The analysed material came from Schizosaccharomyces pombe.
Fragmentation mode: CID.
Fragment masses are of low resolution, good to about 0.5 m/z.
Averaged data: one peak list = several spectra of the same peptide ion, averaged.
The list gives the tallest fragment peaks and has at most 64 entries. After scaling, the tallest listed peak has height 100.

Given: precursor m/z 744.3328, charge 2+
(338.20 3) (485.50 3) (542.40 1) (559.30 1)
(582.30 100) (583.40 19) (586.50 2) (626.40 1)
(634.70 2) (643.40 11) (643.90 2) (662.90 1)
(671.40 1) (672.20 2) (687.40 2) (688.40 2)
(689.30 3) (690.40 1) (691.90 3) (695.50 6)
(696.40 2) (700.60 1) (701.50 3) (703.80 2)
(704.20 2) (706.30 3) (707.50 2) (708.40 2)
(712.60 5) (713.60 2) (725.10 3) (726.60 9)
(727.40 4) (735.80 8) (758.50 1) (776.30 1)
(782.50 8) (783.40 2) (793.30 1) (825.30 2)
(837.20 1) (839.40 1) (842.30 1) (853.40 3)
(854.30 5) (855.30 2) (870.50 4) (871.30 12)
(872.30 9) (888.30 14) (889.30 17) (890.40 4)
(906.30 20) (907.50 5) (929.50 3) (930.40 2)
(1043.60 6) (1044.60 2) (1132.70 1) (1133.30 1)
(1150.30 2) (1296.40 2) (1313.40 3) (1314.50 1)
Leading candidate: SDNQNM[Oxidation]SLPFYR
Certainty: almost certain
Close rivals: nothing close
Modifications: oxidation on M6
Cleavages seen: 10 of 11
From protein: 1,3-beta-glucan synthase component bgs4 (bgs4, O74475)
Protein positions: 1146-1157
Order not fixed by the main ion series: S1-D2
Peak labels: y2 at 338.20; y3 at 485.50; y4 at 582.30; y5 at 695.50; y6 at 782.50; y7 at 929.50; y8 at 1043.60; y9(2+) at 586.50; y10(2+) at 643.40; b6 at 706.30; b8 at 906.30; b11 at 1313.40; b6-17 at 689.30; b8-18 at 888.30; b8-17 at 889.30; y4 iso1 at 583.40; b6-17 iso1 at 690.40; y5 iso1 at 696.40; y6 iso1 at 783.40; b8-17 iso1 at 890.40; y7 iso1 at 930.40; y8 iso1 at 1044.60; b11 iso1 at 1314.50